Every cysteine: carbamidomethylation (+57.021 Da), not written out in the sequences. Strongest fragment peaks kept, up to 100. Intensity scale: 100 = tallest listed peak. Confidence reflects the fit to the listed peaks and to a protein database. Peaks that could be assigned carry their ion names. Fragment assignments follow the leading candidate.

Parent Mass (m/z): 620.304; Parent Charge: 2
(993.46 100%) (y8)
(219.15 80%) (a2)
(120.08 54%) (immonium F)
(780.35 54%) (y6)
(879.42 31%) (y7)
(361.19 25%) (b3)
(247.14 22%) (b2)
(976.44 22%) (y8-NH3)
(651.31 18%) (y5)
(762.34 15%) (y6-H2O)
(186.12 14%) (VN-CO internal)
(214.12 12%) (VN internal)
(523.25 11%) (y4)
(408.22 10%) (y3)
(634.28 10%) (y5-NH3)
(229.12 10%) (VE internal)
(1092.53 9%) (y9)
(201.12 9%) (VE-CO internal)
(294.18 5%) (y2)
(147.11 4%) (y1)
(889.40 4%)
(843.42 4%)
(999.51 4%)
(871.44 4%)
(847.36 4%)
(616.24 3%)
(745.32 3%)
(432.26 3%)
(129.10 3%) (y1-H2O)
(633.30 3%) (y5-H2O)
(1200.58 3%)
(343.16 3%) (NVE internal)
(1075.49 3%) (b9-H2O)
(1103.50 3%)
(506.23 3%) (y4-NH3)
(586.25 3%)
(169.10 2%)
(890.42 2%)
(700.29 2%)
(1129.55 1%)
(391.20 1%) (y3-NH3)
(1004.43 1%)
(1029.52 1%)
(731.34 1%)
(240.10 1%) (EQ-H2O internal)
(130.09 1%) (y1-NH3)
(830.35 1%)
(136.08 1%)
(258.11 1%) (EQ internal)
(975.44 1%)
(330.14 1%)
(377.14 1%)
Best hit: FVNVEQDNFK (99%)
Formula: C56H82N14O18; Theoretical neutral mass: 1238.5932 Da; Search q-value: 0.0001; Species: Trichoplusia ni; Measured neutral mass: 1238.593 Da

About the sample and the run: The study covers Spodoptera frugiperda and Trichoplusia ni. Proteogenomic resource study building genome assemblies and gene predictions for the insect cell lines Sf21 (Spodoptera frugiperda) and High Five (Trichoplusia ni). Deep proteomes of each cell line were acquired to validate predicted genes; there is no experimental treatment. Sample conditions: strain: High Five; material: cells; extract: tryptic peptides, high pH reversed-phase prefractionated; method: MaxQuant Andromeda peak list, HCD FTMS. The protease used was trypsin. These are deconvoluted peaks, so an ion of higher charge, the precursor included, can appear at its 1+ m/z.